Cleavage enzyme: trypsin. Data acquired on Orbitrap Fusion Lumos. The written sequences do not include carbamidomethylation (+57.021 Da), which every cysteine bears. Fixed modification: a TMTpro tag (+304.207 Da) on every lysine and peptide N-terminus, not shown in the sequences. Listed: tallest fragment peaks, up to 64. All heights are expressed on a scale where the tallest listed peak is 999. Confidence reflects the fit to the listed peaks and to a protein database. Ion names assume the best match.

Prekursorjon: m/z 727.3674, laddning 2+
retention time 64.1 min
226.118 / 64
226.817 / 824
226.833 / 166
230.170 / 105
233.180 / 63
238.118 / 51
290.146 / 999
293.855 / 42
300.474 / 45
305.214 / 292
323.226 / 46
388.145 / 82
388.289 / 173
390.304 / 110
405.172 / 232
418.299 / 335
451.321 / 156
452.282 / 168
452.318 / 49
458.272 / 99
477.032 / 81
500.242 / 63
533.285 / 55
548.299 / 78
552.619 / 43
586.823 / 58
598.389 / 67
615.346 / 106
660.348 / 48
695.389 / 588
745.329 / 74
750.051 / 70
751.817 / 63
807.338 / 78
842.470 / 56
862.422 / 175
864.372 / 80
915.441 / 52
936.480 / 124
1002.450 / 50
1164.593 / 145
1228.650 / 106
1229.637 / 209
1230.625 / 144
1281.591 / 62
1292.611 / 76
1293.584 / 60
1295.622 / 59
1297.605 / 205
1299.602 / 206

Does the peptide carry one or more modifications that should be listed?
Yes. To be listed: deamidation on N7.

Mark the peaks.
  290.15 y2
  305.21 intact tag
  388.15 y3-NH3
  405.17 y3
  452.28 b1
  500.24 y4-H2O
  615.35 b2
  936.48 b5
  1002.45 y8
  1164.59 b7

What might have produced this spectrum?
{"FYYGTIN(deam)DR": "99%"}

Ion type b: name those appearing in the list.
b1, b2, b5 and b7.

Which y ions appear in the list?
y2, y3 and y8.

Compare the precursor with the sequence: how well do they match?
The calculated value is m/z 727.3678, and the resulting error is -0.5 ppm.